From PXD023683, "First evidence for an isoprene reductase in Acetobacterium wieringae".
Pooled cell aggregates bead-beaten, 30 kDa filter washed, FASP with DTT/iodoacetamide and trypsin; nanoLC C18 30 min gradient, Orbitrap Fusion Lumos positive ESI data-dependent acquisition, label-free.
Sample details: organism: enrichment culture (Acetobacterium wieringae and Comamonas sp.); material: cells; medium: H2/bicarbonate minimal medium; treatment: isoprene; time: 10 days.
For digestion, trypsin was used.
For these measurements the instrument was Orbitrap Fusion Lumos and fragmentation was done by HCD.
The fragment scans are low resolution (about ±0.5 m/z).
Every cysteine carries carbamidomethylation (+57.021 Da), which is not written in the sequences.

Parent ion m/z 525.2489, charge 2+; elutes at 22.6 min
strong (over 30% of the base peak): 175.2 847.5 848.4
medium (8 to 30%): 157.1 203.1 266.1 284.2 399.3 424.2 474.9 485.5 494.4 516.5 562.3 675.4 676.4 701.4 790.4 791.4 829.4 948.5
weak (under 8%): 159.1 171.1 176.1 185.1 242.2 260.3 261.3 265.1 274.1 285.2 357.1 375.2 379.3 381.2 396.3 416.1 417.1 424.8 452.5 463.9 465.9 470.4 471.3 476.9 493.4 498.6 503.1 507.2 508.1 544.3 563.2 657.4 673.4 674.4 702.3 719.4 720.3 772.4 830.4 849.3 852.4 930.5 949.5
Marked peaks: {"y2 +HK": 284.2, "y3 +D": 399.3, "y4 +Y": 562.3, "y5 +L": 675.4, "y6 +D": 790.4, "y7 +G": 847.5, "y7^2": 424.2, "y8 +T": 948.5, "y8^2": 474.9, "b2 +TT": 203.1, "b3 +G": 260.3, "b4 +D": 375.2, "y2-H2O": 266.1, "y3-H2O": 381.2, "y4-H2O": 544.3, "y5-H2O": 657.4, "y6-H2O": 772.4, "y7-H2O": 829.4, "y8-H2O": 930.5, "b2-H2O": 185.1, "b3-H2O": 242.2, "b4-H2O": 357.1, "a2": 175.2, "parent-H2O^2": 516.5, "y4+i": 563.2, "y5+i": 676.4, "y7+i": 848.4, "y8+i": 949.5}
Hits:
1) TTGDLYDHK [99%]
Mods: none
Precursor mass error: +0.7 ppm
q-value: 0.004
Cleavage: one end was not made by the enzyme